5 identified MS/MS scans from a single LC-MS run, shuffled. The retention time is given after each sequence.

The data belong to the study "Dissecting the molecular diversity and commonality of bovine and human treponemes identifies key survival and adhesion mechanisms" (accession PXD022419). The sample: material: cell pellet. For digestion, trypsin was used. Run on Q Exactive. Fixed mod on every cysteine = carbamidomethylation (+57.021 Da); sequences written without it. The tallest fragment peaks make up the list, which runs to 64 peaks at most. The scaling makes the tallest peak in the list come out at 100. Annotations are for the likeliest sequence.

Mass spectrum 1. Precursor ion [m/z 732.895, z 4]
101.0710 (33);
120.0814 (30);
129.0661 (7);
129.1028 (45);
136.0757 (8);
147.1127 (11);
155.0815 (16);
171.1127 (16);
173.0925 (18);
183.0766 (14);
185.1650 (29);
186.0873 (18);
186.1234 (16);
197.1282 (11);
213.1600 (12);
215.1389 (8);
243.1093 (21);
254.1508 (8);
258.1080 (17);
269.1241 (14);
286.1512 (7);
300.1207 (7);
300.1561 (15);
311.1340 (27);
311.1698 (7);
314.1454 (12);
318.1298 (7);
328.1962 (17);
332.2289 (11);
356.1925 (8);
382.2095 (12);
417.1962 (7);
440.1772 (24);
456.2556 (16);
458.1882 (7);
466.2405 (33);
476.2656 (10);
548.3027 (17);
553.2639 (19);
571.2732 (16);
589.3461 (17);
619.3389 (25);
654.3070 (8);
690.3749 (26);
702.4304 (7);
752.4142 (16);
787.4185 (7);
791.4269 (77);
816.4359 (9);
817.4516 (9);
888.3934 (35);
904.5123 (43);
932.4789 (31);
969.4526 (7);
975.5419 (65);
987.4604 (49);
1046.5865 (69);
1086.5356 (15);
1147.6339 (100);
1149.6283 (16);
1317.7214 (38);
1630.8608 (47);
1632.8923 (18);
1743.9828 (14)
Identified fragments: y1 +K (147.1127); y3 +GK (332.2289); y5 +SE (548.3027); y6 +A (619.3389); y7 +A (690.3749); y8 +T (791.4269); y9 +I (904.5123); y10 +A (975.5419); y11 +A (1046.5865); y12 +T (1147.6339); y14 +GL (1317.7214); y18²⁺ (787.4185); y19 +G (1630.8608); y20 +I (1743.9828); b4 (458.1882); b5 +L (571.2732); b8 +TTD (888.3934); b9 +V (987.4604); b10 +V (1086.5356); y1-H2O (129.1028); b2-H2O (183.0766); b3-H2O (311.1340); b4-H2O (440.1772); b5-H2O (553.2639); b6-H2O (654.3070); b9-H2O (969.4526); a2 (173.0925); int. GA (129.0661); int. IG (171.1127); int. VI-CO (185.1650); int. GAG (186.0873); int. GK (186.1234); int. LT-H2O (197.1282); int. VI (213.1600); int. LT (215.1389); int. GAGG (243.1093); int. QE (258.1080); int. TTD-H2O (300.1207); int. TTD (318.1298); int. TTDV (417.1962); imm(Q) (101.0710)
Rank 1: EAQELTTDVVVIGAGGAGLTAAITAASEGKK 0.99
Elution time: 70.3 minutes

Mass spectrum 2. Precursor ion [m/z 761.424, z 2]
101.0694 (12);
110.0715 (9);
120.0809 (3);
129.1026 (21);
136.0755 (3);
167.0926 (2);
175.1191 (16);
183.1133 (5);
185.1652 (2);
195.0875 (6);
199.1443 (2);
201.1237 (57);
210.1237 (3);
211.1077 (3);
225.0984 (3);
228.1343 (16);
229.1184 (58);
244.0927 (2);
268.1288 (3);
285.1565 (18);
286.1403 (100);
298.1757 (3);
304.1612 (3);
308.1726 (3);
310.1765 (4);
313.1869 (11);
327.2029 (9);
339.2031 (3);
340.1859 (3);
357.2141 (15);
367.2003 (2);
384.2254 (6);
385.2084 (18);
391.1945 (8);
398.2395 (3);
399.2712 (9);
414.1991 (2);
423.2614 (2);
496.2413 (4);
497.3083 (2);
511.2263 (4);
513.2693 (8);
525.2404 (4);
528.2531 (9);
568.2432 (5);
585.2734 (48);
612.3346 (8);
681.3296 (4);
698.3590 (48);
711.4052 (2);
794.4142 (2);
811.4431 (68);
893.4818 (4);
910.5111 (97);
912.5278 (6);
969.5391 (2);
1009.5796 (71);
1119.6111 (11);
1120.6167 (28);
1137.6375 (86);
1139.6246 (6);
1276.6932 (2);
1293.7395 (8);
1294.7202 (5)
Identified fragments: y1 +R (175.1191); y2 +E (304.1612); y3 +S (391.1945); y4 +H (528.2531); y5 +G (585.2734); y6 +L (698.3590); y7 +I (811.4431); y8 +V (910.5111); y9 +V (1009.5796); y10 +Q (1137.6375); y12 +GV (1293.7395); b2 +DL (229.1184); b3 +G (286.1403); b4 +V (385.2084); b5 +Q (513.2693); b6 +V (612.3346); b7 +V (711.4052); y4-NH3 (511.2263); y5-NH3 (568.2432); y6-NH3 (681.3296); y7-NH3 (794.4142); y8-NH3 (893.4818); y10-NH3 (1120.6167); y12-NH3 (1276.6932); b2-H2O (211.1077); b3-H2O (268.1288); b4-H2O (367.2003); b5-NH3 (496.2413); a2 (201.1237); a4 (357.2141); int. GH-CO (167.0926); int. GH (195.0875); int. VV (199.1443); int. HS (225.0984); int. VQ (228.1343); int. GVQ (285.1565); int. LGH (308.1726); int. VQV (327.2029); int. GVQV (384.2254); int. LGVQ (398.2395); imm(Q) (101.0694); imm(H) (110.0715)
Rank 1: DLGVQVVILGHSER 0.99
Elution time: 53.5 minutes

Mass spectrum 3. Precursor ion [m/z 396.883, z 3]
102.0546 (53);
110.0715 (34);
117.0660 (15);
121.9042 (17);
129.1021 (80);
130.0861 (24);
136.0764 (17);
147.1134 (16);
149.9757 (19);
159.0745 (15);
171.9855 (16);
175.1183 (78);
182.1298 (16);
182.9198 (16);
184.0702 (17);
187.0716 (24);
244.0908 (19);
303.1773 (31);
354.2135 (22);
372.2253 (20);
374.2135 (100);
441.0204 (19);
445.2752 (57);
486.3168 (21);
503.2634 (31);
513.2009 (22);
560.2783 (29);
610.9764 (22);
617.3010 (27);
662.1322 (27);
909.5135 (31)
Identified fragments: y1 +R (175.1183); y2 +Q (303.1773); y3 +A (374.2135); y4 +E (503.2634); y5 +G (560.2783); y6 +G (617.3010); b4 (372.2253); b2-H2O (182.1298); b4-H2O (354.2135); int. GGE (244.0908); imm(E) (102.0546)
Rank 1: KAATLSGGEAQR 0.99
Elution time: 16.2 minutes

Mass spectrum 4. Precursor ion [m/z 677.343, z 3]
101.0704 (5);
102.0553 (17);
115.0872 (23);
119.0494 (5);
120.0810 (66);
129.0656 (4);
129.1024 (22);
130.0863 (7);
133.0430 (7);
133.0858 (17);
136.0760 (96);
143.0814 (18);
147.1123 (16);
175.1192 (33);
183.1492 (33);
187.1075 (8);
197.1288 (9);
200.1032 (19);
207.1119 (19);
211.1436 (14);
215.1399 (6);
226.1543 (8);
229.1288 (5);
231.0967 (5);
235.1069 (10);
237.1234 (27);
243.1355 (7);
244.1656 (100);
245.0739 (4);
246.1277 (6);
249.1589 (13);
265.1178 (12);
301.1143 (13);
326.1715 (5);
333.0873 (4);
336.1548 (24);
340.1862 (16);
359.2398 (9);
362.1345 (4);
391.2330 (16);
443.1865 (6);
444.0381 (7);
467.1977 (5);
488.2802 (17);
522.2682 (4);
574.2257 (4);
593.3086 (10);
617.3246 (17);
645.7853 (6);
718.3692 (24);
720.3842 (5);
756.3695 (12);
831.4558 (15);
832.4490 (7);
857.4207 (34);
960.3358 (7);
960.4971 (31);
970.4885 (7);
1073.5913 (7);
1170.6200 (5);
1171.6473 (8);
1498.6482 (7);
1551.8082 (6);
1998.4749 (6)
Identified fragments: y1 +R (175.1192); y3 +LA (359.2398); y4 +E (488.2802); y5 +E (617.3246); y6 +T (718.3692); y7 +L (831.4558); y8 +E (960.4971); y9 +I (1073.5913); y10 +P (1170.6200); y2-NH3 (229.1288); a2 (249.1589); int. PIE (340.1862); imm(E) (102.0553); imm(F) (120.0810); imm(Y) (136.0760)
Rank 1: LYDTYGFPIELTEELAR 0.99
Probable second peptide in the scan: AAGAGDCIEDVLTYAMFPK (3+), giving b2 (143.0814); y1 (147.1123); b3 (200.1032); y2 (244.1656); y3 (391.2330); b6 (443.1865); y5 (593.3086); y6 (756.3695); y7 (857.4207)
Elution time: 78.5 minutes

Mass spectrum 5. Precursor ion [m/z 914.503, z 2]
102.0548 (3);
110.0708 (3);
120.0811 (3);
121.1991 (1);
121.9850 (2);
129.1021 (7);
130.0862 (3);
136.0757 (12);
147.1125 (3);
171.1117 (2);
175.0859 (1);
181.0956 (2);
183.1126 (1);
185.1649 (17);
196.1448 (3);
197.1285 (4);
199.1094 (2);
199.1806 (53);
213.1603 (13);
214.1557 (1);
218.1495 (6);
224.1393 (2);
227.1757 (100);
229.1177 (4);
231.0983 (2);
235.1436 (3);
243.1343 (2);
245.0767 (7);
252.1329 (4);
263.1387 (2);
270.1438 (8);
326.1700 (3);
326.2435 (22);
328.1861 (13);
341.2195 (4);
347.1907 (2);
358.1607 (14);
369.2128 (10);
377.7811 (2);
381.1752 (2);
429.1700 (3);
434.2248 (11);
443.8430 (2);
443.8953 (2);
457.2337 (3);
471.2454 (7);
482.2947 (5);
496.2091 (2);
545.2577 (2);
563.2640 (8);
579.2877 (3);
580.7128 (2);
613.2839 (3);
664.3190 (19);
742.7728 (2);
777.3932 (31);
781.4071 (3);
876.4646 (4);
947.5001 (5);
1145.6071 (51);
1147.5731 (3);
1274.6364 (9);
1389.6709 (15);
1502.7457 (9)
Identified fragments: y1 +K (147.1125); y2 +A (218.1495); y3 +E (347.1907); y4 +S (434.2248); y5 +E (563.2640); y6 +T (664.3190); y7 +L (777.3932); y8 +V (876.4646); y9 +A (947.5001); y11 +PT (1145.6071); y12 +E (1274.6364); y13 +D (1389.6709); y14 +L (1502.7457); b2 +IL (227.1757); b3 +V (326.2435); y1-H2O (129.1021); y1-NH3 (130.0862); y5-H2O (545.2577); a2 (199.1806); int. AV (171.1117); int. LV-CO (185.1649); int. LV (213.1603); int. LD (229.1177); int. TE (231.0983); int. DE (245.0767); int. PTA-H2O (252.1329); int. PTA (270.1438); int. VLD (328.1861); int. LDE (358.1607); int. PTAV (369.2128); int. PTAVL (482.2947); imm(E) (102.0548)
Rank 1: ILVLDEPTAVLTESEAK 0.99
Elution time: 63.3 minutes